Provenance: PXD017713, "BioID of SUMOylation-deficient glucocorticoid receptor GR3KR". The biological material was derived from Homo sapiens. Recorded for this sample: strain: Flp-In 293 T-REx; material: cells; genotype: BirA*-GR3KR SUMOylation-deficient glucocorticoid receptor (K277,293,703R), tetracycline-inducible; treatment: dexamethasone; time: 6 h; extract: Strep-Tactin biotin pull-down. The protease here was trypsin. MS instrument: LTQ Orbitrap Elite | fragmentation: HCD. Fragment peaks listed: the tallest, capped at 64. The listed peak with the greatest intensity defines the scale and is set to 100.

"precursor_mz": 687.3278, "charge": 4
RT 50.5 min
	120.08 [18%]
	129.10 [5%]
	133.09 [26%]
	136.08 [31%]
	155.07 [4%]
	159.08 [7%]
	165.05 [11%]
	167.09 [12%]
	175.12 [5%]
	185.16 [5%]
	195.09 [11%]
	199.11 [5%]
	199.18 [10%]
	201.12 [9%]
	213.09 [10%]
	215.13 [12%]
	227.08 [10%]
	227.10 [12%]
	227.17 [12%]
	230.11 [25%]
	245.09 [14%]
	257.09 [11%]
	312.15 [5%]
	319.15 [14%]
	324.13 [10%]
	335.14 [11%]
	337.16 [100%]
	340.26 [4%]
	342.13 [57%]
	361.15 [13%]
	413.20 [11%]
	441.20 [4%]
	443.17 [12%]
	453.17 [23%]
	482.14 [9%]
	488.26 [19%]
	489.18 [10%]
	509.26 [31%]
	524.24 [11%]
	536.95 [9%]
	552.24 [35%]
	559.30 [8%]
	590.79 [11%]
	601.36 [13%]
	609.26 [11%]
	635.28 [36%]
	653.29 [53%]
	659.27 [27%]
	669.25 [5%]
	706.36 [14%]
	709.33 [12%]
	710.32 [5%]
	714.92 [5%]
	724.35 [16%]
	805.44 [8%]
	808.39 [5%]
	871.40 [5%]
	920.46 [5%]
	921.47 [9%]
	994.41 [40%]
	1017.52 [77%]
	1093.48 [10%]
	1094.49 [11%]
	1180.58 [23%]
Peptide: HGEEVTPEDVLSAAMYPDVFAH(+57.02)FK
Estimated probability: 0.75
Runners-up: none
Ion assignments: y8 1017.52; int PED 342.13; b6 653.29; b9 994.41; b6-H2O 635.28; b5 552.24; Imm-Y 136.08; y8++ 509.26; int SAA 230.11; b4 453.17; y9 1180.58; y3 488.26; Imm-F 120.08; y5 706.36; int SAAM 361.15; int PE 227.10; a2 167.09; b14-H2O++ 709.33; int TPED 443.17; b20++ 1094.49; y9++ 590.79; b2 195.09; b10 1093.48; b3 324.13; int PD 213.09; int VT 201.12; y6 805.44; y4 559.30; int SA 159.08; y1-H2O 129.10; int TP 199.11; int PDV 312.15; y7 920.46; y21+++ 808.39; int PEDV 441.20